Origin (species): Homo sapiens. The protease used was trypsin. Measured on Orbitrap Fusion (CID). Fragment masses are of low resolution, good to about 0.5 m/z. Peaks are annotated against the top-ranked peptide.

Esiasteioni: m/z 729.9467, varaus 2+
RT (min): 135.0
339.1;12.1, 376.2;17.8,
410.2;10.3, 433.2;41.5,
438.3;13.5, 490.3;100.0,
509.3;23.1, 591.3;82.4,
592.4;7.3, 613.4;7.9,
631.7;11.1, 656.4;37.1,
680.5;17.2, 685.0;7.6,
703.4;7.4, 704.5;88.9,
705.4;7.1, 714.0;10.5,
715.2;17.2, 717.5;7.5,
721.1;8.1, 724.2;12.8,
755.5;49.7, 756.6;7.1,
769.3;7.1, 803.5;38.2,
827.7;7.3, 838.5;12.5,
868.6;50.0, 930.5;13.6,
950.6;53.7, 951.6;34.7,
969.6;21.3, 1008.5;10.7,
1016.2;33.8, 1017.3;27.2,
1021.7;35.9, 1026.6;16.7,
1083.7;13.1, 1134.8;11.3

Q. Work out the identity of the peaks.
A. 376.2 is y1 +K(+229.16); 433.2 is y2 +G; 490.3 is y3 +G; 591.3 is y4 +T; 704.5 is y5 +I; 803.5 is y6 +V; 950.6 is y7 +F; 1021.7 is y8 +A; 1134.8 is y9 +I; 680.5 is y11++ +PQ; 438.3 is b4; 509.3 is b5 +A; 656.4 is b6 +F; 755.5 is b7 +V; 868.6 is b8 +I; 969.6 is b9 +T; 1026.6 is b10 +G; 1083.7 is b11 +G; 1008.5 is b10-H2O; 410.2 is a4; 721.1 is precursor-H2O++; 592.4 is y4 iso1; 705.4 is y5 iso1; 756.6 is b7 iso1; 951.6 is y7 iso1

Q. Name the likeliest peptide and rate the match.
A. VPQIAFVITGGK(+229.16) (confidence 99%)

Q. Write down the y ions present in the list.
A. y1, y2, y3, y4, y5, y6, y7, y8, y9 and y11.

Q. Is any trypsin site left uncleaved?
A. It has none.